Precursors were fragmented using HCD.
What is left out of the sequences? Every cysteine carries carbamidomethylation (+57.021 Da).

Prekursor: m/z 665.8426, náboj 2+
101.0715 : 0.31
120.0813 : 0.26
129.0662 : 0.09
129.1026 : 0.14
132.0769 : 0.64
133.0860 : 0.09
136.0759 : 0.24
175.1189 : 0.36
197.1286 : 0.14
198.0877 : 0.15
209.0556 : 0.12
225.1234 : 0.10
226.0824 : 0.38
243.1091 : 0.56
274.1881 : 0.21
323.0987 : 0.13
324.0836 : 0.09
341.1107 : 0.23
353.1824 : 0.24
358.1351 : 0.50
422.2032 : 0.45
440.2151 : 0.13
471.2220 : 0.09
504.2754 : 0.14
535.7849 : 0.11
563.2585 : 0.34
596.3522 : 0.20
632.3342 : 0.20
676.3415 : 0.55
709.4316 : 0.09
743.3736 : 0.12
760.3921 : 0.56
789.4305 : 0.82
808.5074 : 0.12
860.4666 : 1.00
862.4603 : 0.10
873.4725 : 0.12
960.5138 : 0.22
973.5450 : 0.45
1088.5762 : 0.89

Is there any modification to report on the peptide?
Nope.

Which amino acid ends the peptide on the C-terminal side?
It is arginine (R).

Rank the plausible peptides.
1. NQDLALLCEVR, near certain

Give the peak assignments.
101.0715 = immonium Q; 175.1189 = y1; 226.0824 = b2-NH3; 243.1091 = b2; 274.1881 = y2; 341.1107 = b3-NH3; 358.1351 = b3; 471.2220 = b4; 535.7849 = y9-H2O(2+); 563.2585 = y4; 676.3415 = y5; 789.4305 = y6; 860.4666 = y7; 973.5450 = y8; 1088.5762 = y9

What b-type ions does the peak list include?
b2, b3 and b4.